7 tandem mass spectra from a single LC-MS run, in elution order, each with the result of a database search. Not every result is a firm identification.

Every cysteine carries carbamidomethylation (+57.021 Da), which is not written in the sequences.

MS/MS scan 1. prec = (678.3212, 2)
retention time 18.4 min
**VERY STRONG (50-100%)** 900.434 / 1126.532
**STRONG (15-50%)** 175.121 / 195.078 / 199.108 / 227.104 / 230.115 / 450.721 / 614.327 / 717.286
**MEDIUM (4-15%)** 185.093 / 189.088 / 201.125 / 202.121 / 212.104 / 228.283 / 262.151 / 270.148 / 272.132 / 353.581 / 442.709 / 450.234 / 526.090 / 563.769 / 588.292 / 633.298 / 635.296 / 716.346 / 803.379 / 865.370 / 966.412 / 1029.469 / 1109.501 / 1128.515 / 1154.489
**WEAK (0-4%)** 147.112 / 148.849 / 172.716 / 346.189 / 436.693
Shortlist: {"TQPEPSQNQGNR": "very high"}
Precursor error: +3.9 ppm
Fragment ions: 175.121 = y1, 185.093 = internal PS, 199.108 = internal PE-CO, 202.121 = a2, 212.104 = b2-H2O, 227.104 = internal PE, 230.115 = b2, 272.132 = y2-NH3, 346.189 = y3, 450.721 = y8 2+, 563.769 = y10 2+, 588.292 = y5, 716.346 = y6, 803.379 = y7, 865.370 = b8-NH3, 900.434 = y8, 1029.469 = y9, 1109.501 = y10-NH3, 1126.532 = y10

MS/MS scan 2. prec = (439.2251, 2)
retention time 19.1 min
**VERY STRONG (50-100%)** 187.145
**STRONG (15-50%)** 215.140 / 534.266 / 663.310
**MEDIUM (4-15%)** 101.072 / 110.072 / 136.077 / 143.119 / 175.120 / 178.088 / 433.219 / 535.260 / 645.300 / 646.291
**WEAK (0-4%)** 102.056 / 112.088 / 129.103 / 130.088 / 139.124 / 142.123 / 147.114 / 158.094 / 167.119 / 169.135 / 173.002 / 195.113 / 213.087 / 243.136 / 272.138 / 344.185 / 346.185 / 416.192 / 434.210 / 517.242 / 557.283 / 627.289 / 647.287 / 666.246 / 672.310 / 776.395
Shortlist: {"TLETSGNR": "high"}
Precursor error: +6.3 ppm
Fragment ions: 102.056 = imm. E, 112.088 = imm. R-NH3, 158.094 = y1-NH3, 175.120 = y1, 187.145 = a2, 215.140 = b2, 243.136 = internal LE, 272.138 = y2-NH3, 344.185 = b3, 346.185 = y3, 416.192 = y4-NH3, 433.219 = y4, 517.242 = y5-NH3, 534.266 = y5, 645.300 = y6-H2O, 663.310 = y6, 776.395 = y7

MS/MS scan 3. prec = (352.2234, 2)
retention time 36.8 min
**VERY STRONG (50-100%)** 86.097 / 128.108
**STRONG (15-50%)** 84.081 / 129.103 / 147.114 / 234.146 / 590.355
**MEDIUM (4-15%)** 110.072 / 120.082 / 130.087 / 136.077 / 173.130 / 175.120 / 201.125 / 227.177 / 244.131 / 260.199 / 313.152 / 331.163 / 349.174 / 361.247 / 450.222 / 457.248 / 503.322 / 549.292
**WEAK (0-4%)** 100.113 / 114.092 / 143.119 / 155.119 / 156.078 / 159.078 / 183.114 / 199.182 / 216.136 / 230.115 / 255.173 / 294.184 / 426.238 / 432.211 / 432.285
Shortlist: {"LSAATIK": "very high"}
Precursor error: +6.6 ppm
Fragment ions: 84.081 = imm. K-NH3, 86.097 = imm. L/I, 129.103 = y1-H2O, 130.087 = y1-NH3, 147.114 = y1, 159.078 = internal SA, 173.130 = a2, 183.114 = b2-H2O, 201.125 = b2, 230.115 = internal SAA, 244.131 = internal AAT, 260.199 = y2, 331.163 = internal SAAT, 361.247 = y3, 426.238 = b5-H2O, 432.285 = y4, 503.322 = y5, 590.355 = y6

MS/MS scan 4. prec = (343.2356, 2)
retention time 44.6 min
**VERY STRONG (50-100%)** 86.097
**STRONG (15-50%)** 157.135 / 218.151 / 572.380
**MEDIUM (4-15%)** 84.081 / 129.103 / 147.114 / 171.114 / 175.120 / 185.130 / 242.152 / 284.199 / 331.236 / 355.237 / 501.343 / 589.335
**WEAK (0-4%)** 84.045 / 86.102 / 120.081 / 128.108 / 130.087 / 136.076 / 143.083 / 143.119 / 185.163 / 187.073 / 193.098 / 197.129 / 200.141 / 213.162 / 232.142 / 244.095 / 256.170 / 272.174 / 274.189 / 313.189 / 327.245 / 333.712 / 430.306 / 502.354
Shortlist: {"IAAVIAK": "low", "LAAVIAK": "low"}
Fragment ions, taking the likeliest candidate: 84.081 = imm. K-NH3, 86.097 = imm. L/I, 129.103 = y1-H2O, 130.087 = y1-NH3, 143.083 = internal AA, 143.119 = internal AV-CO, 147.114 = y1, 157.135 = a2, 171.114 = internal AV, 185.130 = b2, 200.141 = y2-H2O, 213.162 = internal VI, 218.151 = y2, 242.152 = internal AAV, 256.170 = b3, 284.199 = internal AVI, 331.236 = y3, 355.237 = b4, 430.306 = y4, 501.343 = y5, 572.380 = y6

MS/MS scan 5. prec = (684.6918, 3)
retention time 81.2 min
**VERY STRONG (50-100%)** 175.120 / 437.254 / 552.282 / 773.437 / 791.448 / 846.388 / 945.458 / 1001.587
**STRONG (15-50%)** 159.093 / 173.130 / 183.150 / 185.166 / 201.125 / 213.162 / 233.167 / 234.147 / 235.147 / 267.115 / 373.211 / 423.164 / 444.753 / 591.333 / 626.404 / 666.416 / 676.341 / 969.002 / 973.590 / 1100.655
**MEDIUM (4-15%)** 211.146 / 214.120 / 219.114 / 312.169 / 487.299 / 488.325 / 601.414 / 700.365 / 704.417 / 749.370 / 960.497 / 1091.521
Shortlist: unidentified

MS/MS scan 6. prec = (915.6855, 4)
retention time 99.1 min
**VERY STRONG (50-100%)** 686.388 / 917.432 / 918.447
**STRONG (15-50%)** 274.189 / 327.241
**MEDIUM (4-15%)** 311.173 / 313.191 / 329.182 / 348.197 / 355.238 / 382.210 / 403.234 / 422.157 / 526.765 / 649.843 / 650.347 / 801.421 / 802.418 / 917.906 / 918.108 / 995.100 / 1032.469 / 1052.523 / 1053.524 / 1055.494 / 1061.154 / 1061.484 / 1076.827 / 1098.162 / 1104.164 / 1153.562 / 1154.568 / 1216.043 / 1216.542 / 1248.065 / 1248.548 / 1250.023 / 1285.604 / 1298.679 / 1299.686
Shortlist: {"VAAIQSIFISHPTGEMM(+15.99)QAM(+15.99)AEMTHNDPSVEVR": "very low", "VAAIQSIFISHPTGEM(+15.99)MQAM(+15.99)AEMTHNDPSVEVR": "very low", "VAAIQSIFISHPTGEMMQAM(+15.99)AEM(+15.99)THNDPSVEVR": "very low", "VAAIQSIFISHPTGEM(+15.99)M(+15.99)QAMAEMTHNDPSVEVR": "very low"}
Fragment ions, taking the likeliest candidate: 274.189 = y2, 311.173 = internal IQS-H2O, 313.191 = internal AIQ, 327.241 = a4, 329.182 = internal IQS, 348.197 = internal SIF, 355.238 = b4, 403.234 = y3, 526.765 = y9 2+, 686.388 = y6, 801.421 = y7, 1052.523 = y9, 1053.524 = y9 iso1, 1153.562 = y10, 1154.568 = y10 iso1

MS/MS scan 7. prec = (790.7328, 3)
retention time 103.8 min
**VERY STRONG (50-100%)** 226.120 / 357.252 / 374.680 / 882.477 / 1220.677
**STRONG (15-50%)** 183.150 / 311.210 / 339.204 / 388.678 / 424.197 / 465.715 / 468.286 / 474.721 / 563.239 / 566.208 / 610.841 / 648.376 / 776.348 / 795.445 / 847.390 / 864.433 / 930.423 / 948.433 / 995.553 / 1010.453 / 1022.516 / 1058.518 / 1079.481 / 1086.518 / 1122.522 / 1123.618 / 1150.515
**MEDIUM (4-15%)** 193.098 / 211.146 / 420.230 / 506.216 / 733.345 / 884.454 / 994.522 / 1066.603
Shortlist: {"M(+15.99)RDM(+15.99)PIATMAPGALSFYQPLK": "very high"}
Precursor error: +7.8 ppm
Fragment ions: 183.150 = internal PI-CO, 211.146 = internal PI, 226.120 = internal QP, 339.204 = internal QPL, 357.252 = y3, 388.678 = b6 2+, 424.197 = b7 2+, 465.715 = b8-H2O 2+, 468.286 = y4-NH3, 474.721 = b8 2+, 566.208 = b4, 610.841 = y11 2+, 648.376 = y5, 776.348 = b6, 795.445 = y6, 847.390 = b7, 882.477 = y7, 930.423 = b8-H2O, 948.433 = b8, 1066.603 = y9, 1079.481 = b9, 1086.518 = b10-CH4SO, 1122.522 = a10, 1123.618 = y10, 1150.515 = b10, 1220.677 = y11

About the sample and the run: The sample was sourced from Bombyx mori. Sample conditions: material: whole animal; time: egg, freshly laid (white); stage: egg. Proteolysis: trypsin. Acquired on Orbitrap Exploris 480 with HCD.